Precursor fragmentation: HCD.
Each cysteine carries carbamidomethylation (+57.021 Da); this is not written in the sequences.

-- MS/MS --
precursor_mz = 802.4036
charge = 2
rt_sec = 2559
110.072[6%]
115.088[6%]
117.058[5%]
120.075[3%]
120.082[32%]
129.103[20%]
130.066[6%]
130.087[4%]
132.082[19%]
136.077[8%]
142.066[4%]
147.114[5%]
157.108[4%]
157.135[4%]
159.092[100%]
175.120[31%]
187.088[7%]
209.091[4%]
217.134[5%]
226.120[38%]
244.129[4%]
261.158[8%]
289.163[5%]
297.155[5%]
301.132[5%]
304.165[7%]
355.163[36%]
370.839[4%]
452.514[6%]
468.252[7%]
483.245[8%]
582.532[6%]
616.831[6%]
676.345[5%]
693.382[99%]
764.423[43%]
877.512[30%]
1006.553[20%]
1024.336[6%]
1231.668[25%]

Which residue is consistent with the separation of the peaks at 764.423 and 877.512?
The match is leucine or isoleucine (L/I): gap 113.089, residue mass 113.084.

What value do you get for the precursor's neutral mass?
1602.793 Da, the result of (m/z minus 1.00728) times 2.

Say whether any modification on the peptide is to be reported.
Negative.

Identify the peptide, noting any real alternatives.
DAWPQELAPIGHNR
How sure: firm

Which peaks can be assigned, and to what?
y1+	175.120
y2+	289.163
y4+	483.245
y6+	693.382
y7+	764.423
y8+	877.512
y9+	1006.553
y11+	1231.668
y1-H2O+	157.108
y6-NH3+	676.345
internal PQ	226.120
internal PQE	355.163
internal PQEL	468.252
imm. H	110.072
imm. W	159.092

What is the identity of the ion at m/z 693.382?
At m/z 693.382: y6+, corresponding to the last 6 residues (PIGHNR), charge 1+.

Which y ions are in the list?
y1, y2, y4, y6, y7, y8, y9 and y11.

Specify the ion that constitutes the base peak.
The identity of the m/z 159.092 peak is imm. W: the immonium ion of tryptophan.